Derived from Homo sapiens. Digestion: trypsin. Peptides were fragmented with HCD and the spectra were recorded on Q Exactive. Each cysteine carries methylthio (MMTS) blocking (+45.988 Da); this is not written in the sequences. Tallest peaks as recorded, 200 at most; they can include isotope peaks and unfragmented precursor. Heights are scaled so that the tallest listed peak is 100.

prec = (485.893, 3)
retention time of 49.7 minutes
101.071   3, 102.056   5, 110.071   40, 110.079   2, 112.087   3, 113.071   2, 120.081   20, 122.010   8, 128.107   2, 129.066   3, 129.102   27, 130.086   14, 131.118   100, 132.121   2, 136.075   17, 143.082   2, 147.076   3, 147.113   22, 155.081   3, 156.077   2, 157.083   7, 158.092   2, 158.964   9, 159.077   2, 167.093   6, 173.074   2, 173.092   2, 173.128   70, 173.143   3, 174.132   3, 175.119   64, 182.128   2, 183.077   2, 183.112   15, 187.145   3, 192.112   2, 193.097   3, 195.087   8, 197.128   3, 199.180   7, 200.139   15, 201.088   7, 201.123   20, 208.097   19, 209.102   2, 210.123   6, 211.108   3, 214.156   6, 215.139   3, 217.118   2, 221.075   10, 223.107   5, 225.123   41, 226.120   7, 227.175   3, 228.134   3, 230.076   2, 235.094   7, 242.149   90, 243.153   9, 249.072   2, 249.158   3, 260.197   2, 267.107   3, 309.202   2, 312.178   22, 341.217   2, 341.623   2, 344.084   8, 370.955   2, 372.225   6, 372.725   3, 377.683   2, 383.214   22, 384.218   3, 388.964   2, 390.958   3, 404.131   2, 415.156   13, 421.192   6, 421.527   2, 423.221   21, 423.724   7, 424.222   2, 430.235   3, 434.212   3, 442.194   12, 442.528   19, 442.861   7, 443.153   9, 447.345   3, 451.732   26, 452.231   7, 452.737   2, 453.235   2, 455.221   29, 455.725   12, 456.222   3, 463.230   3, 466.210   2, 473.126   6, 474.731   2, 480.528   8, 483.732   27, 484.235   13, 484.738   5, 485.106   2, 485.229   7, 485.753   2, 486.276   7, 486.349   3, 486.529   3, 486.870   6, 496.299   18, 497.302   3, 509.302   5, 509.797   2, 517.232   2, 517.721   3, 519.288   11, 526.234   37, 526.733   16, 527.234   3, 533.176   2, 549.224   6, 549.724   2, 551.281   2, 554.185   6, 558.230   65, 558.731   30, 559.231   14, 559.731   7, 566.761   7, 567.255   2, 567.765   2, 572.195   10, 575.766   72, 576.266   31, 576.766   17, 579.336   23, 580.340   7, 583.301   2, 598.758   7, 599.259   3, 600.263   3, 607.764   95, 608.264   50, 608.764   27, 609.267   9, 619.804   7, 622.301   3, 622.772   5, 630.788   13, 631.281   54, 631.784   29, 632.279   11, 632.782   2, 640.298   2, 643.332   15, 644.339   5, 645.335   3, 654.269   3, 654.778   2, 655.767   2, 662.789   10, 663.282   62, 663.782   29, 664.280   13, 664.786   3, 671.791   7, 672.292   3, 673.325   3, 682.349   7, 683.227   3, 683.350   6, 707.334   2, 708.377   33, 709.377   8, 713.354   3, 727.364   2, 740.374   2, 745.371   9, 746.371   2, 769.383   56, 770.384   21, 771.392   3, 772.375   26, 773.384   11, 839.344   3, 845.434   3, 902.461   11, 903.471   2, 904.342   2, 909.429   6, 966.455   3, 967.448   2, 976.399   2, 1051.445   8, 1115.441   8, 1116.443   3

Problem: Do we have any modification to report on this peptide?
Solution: Yes. On the peptide: oxidation on M8.

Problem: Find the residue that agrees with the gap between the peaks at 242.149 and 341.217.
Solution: A residue mass of 99.068, that of valine (V), matches the observed gap of 99.068.

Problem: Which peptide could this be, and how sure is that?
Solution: LQVCGHEM[Oxidation]LAHR (0.99)

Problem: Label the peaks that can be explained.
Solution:
  101.071 Imm-Q
  102.056 Imm-E
  110.071 Imm-H
  112.087 Imm-R-17
  158.092 y1-17
  175.119 y1
  192.112 y3(2+)
  214.156 a2
  225.123 b2-17
  242.149 b2
  243.153 b2+i
  312.178 y2
  341.217 b3
  344.084 int(CGH)
  377.683 y6-18(2+)
  383.214 y3
  384.218 y3+i
  423.221 y7-64(2+)
  423.724 y7-64(2+)+i
  424.222 y7-64(2+)+2i
  443.153 int(VCGH)
  451.732 y8-64(2+)
  452.231 y8-64(2+)+i
  452.737 y8-64(2+)+2i
  453.235 y8-64(2+)+3i
  455.221 y7(2+)
  455.725 y7(2+)+i
  473.126 int(CGHE)
  474.731 y8-18(2+)
  483.732 y8(2+)
  484.235 y8(2+)+i
  484.738 y8(2+)+2i
  496.299 y4
  497.302 y4+i
  526.234 y9-64(2+)
  526.733 y9-64(2+)+i
  527.234 y9-64(2+)+2i
  549.224 y9-18(2+)
  549.724 y9-18(2+)+i
  558.230 y9(2+)
  558.731 y9(2+)+i
  559.231 y9(2+)+2i
  559.731 y9(2+)+3i
  575.766 y10-64(2+)
  576.266 y10-64(2+)+i
  576.766 y10-64(2+)+2i
  579.336 y5-64
  580.340 y5-64+i
  598.758 y10-18(2+)
  599.259 y10-18(2+)+i
  607.764 y10(2+)
  608.264 y10(2+)+i
  608.764 y10(2+)+2i
  609.267 y10(2+)+3i
  643.332 y5
  644.339 y5+i
  662.789 y11-18(2+)
  663.282 y11-17(2+)
  663.782 y11-17(2+)+i
  664.280 y11-17(2+)+2i
  664.786 y11-17(2+)+3i
  671.791 y11(2+)
  672.292 y11(2+)+i
  708.377 y6-64
  709.377 y6-64+i
  772.375 y6
  773.384 y6+i
  845.434 y7-64
  902.461 y8-64
  903.471 y8-64+i
  909.429 y7
  966.455 y8

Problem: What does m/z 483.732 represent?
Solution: The ion at m/z 483.732 is y8(2+), corresponding to the last 8 residues (GHEMLAHR), charge 2+.

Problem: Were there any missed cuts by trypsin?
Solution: None.

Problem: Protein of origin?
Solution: Influenza virus NS1A-binding protein (IVNS1ABP, Q9Y6Y0), residues 36 to 47.

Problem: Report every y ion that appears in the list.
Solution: y1, y2, y3, y4, y5, y6, y7, y8, y9, y10 and y11.